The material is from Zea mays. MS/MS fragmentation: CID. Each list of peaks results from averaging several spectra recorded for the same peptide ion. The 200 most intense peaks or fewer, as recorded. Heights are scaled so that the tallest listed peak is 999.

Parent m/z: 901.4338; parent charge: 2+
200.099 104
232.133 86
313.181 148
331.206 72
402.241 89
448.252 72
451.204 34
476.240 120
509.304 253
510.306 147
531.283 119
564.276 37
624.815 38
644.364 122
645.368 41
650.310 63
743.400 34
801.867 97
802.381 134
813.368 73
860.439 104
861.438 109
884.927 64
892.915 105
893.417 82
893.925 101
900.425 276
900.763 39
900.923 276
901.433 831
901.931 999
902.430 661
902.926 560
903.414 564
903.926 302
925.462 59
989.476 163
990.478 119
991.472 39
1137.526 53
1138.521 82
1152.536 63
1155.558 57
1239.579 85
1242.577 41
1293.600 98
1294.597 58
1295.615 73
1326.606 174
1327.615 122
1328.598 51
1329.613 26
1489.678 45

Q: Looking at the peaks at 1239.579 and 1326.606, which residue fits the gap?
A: Spacing 87.027 -> serine (S), residue mass 87.032.

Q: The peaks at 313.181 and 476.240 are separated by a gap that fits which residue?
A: gap=163.059; residue=tyrosine (Y); residue mass=163.063

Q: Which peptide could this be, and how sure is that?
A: {"AQLYSSYEESLEAVGR": "secure, 99%"}

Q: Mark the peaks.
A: 901.931 p(2+) isotope, 901.433 p(2+), 902.430 p(2+) 2nd isotope, 902.926 p(2+) 3rd isotope, 1326.606 y12, 989.476 y9, 313.181 b3, 802.381 y14(2+) isotope, 1327.615 y12 isotope, 644.364 y6, 476.240 b4, 531.283 y5, 990.478 y9 isotope, 861.438 y8 isotope, 892.915 p-NH3(2+), 200.099 b2, 860.439 y8, 893.925 p-NH3(2+) 2nd isotope, 801.867 y14(2+), 402.241 y4, 232.133 y2, 1239.579 y11, 893.417 p-NH3(2+) isotope, 813.368 b7, 448.252 a4, 331.206 y3, 1152.536 y10, 650.310 b6, 1328.598 y12 2nd isotope, 1489.678 y13, 645.368 y6 isotope, 991.472 y9 2nd isotope, 1329.613 y12 3rd isotope

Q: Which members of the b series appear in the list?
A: b2, b3, b4, b6 and b7.

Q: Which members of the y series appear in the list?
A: y2, y3, y4, y5, y6, y8, y9, y10, y11, y12, y13 and y14.

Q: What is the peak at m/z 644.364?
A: The m/z 644.364 peak is y6, meaning the last 6 residues (LEAVGR), charge 1+.